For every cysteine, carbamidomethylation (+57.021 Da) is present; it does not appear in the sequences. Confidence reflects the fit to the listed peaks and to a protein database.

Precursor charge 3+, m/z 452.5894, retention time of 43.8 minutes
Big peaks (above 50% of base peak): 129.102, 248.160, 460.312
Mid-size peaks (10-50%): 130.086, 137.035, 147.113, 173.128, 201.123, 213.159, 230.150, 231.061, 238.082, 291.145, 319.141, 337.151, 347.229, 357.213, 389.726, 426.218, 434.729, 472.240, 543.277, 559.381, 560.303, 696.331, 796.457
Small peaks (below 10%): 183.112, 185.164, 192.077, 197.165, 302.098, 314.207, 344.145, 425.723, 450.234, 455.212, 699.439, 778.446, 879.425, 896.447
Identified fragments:
129.102  y1-H2O
130.086  y1-NH3
147.113  y1
173.128  internal-VT-CO
183.112  internal-T(-h2o)V
185.164  internal-VL-CO
201.123  internal-VT
213.159  internal-VL
230.150  y2-H2O
231.061  internal-DD
248.160  y2
302.098  internal-DDA
314.207  internal-LVT
344.145  internal-LDD
347.229  y3
357.213  b3
455.212  b4-NH3
460.312  y4
472.240  b4
543.277  b5
559.381  y5
696.331  b7-H2O
699.439  y7
796.457  y8-NH3
879.425  b9-NH3
896.447  b9
Interpretation: KLDDANGT(-h2o)VLVTK
Estimated confidence: 0.75

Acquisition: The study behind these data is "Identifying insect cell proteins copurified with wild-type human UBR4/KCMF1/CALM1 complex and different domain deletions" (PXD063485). The sample was taken from Trichoplusia ni. Sample conditions: strain: High Five cells; material: purified recombinant human UBR4/KCMF1/CALM1 complex with copurified insect proteins; extract: HisTrap affinity and size-exclusion purification. Proteolysis was carried out with trypsin. Tandem mass spectra were obtained on Orbitrap Exploris 480 by means of HCD fragmentation.